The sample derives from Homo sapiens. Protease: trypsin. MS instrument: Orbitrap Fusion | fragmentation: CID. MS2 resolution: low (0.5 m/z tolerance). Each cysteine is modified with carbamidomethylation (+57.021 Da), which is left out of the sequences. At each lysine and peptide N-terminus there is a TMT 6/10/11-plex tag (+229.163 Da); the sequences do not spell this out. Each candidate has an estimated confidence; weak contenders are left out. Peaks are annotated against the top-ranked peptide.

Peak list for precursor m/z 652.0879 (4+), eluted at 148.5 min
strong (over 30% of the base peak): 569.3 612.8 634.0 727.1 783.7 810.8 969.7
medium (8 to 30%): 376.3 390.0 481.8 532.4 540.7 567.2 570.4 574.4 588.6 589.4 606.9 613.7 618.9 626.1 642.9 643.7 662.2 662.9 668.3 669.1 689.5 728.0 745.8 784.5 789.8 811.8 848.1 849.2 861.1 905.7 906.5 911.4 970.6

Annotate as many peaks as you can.
mz,ion
727.1,b8++
783.7,b9++
969.7,b12++
569.3,y4
905.7,b11++
848.1,b10++
668.3,y5
911.4,y7
481.8,b4++
669.1,y5 13C
532.4,b5++

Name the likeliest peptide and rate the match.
{"DMKETIFELEDQVEQHR": "99%"}

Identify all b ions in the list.
b4, b5, b8, b9, b10, b11 and b12.

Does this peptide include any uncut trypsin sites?
Number missed: 1, directly after K3.

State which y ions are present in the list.
y4, y5 and y7.

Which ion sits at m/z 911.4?
The peak at m/z 911.4 is assigned to y7, which represents the last 7 residues (DQVEQHR), charge 1+.